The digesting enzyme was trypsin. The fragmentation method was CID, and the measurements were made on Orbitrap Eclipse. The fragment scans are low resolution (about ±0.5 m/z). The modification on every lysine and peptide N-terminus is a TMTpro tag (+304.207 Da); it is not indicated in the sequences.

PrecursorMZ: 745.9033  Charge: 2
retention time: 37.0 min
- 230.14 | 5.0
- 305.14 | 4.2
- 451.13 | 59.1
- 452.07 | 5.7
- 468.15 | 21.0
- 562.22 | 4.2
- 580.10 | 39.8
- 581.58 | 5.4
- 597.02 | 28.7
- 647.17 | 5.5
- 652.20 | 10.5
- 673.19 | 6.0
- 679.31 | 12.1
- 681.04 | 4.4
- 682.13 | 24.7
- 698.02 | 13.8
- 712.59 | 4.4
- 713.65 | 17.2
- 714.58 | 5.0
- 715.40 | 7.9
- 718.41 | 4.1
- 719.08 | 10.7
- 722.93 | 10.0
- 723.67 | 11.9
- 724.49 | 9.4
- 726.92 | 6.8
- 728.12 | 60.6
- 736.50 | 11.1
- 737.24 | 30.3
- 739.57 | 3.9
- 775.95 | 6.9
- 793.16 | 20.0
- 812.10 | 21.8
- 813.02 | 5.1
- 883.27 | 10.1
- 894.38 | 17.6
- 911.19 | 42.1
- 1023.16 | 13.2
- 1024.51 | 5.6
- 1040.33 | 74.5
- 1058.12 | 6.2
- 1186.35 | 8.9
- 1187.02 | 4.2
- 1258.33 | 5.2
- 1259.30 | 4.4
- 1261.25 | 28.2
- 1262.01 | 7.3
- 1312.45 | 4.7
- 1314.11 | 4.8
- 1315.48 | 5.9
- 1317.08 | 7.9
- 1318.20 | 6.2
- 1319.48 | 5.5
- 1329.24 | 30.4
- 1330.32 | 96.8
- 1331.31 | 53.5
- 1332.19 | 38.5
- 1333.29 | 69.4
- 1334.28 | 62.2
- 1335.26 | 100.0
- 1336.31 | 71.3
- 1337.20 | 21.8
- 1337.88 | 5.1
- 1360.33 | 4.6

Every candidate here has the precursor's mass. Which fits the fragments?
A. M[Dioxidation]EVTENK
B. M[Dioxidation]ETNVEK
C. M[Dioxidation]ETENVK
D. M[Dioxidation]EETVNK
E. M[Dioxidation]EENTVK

Option: B; peptide: M[Dioxidation]ETNVEK.

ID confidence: probable
Annotated peaks:
451.13: y1
580.10: y2
679.31: y3
793.16: y4
894.38: y5
468.15: b1
597.02: b2
698.02: b3
812.10: b4
911.19: b5
1040.33: b6
562.22: y2-H2O
883.27: a5
1023.16: y6 or b6-NH3
736.50: precursor-H2O^2
452.07: y1 iso1
813.02: b4 iso1